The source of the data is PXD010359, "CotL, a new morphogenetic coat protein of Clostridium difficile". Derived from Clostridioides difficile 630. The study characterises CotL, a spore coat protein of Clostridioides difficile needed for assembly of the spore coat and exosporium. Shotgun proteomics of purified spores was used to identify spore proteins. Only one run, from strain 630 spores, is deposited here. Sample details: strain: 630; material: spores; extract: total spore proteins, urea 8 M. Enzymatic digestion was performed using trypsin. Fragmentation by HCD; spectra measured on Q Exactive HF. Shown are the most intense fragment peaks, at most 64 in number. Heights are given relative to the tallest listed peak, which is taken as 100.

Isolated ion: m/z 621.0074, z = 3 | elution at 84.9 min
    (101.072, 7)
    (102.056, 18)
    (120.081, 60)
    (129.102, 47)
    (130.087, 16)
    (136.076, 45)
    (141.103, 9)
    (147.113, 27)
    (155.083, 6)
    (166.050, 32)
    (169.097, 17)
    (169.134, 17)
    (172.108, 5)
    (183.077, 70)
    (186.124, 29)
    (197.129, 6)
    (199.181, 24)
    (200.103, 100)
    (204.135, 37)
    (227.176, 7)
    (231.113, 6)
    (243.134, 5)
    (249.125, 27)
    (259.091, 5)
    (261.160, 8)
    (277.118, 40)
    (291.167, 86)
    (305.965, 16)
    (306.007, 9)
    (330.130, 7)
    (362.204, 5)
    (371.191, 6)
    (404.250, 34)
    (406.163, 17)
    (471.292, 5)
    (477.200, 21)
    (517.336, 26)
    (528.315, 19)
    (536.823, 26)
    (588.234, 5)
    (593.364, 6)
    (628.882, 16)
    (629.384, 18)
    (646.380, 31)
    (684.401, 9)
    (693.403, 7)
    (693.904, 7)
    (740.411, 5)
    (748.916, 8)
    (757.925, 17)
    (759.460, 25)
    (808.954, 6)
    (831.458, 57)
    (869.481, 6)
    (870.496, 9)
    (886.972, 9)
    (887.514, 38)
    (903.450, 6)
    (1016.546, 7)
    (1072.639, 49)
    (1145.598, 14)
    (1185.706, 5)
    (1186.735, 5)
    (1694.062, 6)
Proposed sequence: AQFEEAIK[Carbamidomethyl]QLEIISGK
Est. probability: 90%
Alternatives: none found
Mods: carbamidomethylation on K8
Calculated mass: 1859.9993 Da
Explained intensity: 82%
Cleavages seen: 14 of 15
Residues the ladder does not order: A1-Q2
Peak identities:
101.072  immonium Q
102.056  immonium E
120.081  immonium F
129.102  y1-H2O
130.087  y1-NH3
147.113  y1
172.108  a2
183.077  b2-NH3
186.124  y2-H2O
199.181  internal-II-CO
200.103  b2
204.135  y2
227.176  internal-II
243.134  internal-LE
249.125  internal-FE-CO
259.091  internal-EE
277.118  internal-FE
291.167  y3
330.130  internal-EEA
371.191  internal-QLE
404.250  y4
406.163  internal-FEE
477.200  internal-FEEA
517.336  y5
528.315  y9-NH3++
536.823  y9++
588.234  b5-NH3
593.364  y10++
628.882  y11++
629.384  y11++ isotope
646.380  y6
684.401  y12-H2O++
693.403  y12++
693.904  y12++ isotope
748.916  y13-H2O++
757.925  y13++
759.460  y7
831.458  y14++
870.496  y8-NH3
886.972  y15-NH3++
887.514  y8
1072.639  y9